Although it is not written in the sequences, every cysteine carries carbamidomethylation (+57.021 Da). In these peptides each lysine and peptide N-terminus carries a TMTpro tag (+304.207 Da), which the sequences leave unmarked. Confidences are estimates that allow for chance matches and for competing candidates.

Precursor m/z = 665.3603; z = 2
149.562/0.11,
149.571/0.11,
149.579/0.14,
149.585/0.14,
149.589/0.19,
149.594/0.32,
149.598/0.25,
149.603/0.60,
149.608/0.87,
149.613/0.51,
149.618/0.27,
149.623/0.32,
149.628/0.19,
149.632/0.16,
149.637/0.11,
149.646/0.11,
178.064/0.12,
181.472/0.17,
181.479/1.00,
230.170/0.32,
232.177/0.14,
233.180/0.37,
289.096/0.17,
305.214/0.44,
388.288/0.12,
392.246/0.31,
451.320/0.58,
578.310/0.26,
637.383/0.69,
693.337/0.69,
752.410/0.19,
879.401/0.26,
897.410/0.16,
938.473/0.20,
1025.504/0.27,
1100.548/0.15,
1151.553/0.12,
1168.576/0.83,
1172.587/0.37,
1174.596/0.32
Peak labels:
451.320 y1+ +K
637.383 y3+ +GE
752.410 y4+ +D
938.473 y6+ +GE
392.246 b1+ +S
578.310 b3+ +GE
693.337 b4+ +D
879.401 b6+ +GE
305.214 intact tag
Shortlist:
1) SGEDGEK (prob. 98%)
PTMs: only the fixed ones | Formula: C43[13C]14H94N10[15N]4O21 | Matched intensity: 29% | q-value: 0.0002 | Neutral mass: 1328.706 Da

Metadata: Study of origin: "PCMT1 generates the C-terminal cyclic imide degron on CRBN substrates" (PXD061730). The study covers Homo sapiens and Mus musculus. Sample details: run type: fraction series; material: hippocampus; tmt channels: wild type and Crbn knockout mice (4 each); fraction: 10. Proteins were subjected to digestion with trypsin. Instrument: Orbitrap Eclipse; fragmentation: HCD.